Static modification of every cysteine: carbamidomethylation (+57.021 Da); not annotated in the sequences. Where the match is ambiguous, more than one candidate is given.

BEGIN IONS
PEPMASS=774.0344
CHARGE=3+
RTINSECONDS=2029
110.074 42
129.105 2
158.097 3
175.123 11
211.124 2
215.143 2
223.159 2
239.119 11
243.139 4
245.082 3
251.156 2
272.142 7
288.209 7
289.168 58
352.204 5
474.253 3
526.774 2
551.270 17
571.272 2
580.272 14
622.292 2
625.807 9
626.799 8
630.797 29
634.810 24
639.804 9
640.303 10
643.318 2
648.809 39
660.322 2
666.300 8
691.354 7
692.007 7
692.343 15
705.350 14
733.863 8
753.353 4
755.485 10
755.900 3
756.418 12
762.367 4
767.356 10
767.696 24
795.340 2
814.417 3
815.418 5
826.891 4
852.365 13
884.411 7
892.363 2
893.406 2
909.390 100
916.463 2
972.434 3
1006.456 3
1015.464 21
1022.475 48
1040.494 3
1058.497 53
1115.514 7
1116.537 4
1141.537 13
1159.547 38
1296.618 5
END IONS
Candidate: (ac)-VFEVKATAGDTHLGGEDFDNR
Match probability: 0.60
Fragment ions: 110.074 Imm-H | 795.340 y6 | 852.365 y7 | 893.406 y17-H2O(2+)

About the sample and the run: This one is from Homo sapiens. Method used for fragmentation: HCD.